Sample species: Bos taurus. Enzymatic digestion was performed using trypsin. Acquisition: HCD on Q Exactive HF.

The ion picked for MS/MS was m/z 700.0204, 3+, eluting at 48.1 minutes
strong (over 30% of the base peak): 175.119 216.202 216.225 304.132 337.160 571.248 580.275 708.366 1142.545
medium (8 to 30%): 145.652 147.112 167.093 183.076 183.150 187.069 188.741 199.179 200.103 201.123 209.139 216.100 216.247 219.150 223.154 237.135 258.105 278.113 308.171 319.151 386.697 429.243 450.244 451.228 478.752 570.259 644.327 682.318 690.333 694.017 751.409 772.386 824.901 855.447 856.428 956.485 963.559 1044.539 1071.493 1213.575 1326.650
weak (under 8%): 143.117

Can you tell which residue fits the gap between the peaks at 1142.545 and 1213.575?
The gap equals 71.030 and corresponds to alanine (A), which has a residue mass of 71.037.

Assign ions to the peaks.
175.119 (y(1) +R), 451.228 (y(3) +FE), 580.275 (y(4) +E), 708.366 (y(5) +K), 855.447 (y(6) +F), 956.485 (y(7) +T), 1071.493 (y(8) +D), 1142.545 (y(9) +A), 1213.575 (y(10) +A), 1326.650 (y(11) +L), 824.901 (y(13)++ +H[Carbamidomethyl]Q), 200.103 (b(2) +AQ), 337.160 (b(3) +H), 450.244 (b(4) +L), 644.327 (b(5) +H[Carbamidomethyl]), 772.386 (b(6) +Q), 386.697 (b(6)++), 478.752 (b(8)++ +LA), 183.076 (b(2)-NH3), 319.151 (b(3)-H2O), 694.017 (precursor-H2O+++), 187.069 (int. AD), 308.171 (int. LH[Carbamidomethyl])

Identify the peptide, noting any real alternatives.
AQHLH[Carbamidomethyl]QLAADTFKEFER, fairly confident

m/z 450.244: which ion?
m/z: 450.244 | Ion: b(4) | Description: the first 4 residues (AQHL), charge 1+